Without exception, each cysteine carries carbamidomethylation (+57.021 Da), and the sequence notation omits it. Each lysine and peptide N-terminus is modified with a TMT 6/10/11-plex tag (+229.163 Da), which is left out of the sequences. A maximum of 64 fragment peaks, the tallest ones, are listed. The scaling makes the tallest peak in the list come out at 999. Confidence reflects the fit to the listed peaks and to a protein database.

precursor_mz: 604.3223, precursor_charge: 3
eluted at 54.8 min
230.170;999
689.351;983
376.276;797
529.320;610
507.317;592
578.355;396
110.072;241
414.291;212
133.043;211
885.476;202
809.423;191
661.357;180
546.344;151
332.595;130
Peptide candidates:
1. LADCITVCAAMK (secure, 99%)
PTMs: only the fixed ones | Calculated monoisotopic mass: 1809.9557 Da | Intensity explained: 91% | Bonds covered: 7 of 11 | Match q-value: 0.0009 | Precursor neutral mass: 1809.945 Da | Cleavage: one end was not made by the enzyme
Peak assignments:
whole tag: 230.170
b4: 689.351
y1: 376.276
b3: 529.320
y2: 507.317
y3: 578.355
b2: 414.291
imm. C(cam): 133.043
b6-H2O: 885.476
y5: 809.423
a4: 661.357

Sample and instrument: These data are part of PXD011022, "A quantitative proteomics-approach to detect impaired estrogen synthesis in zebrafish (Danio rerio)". Organism(s): Danio rerio. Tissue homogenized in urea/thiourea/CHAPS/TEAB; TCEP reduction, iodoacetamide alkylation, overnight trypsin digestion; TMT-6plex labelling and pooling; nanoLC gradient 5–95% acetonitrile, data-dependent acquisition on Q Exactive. Digested with trypsin. Instrument: Q Exactive.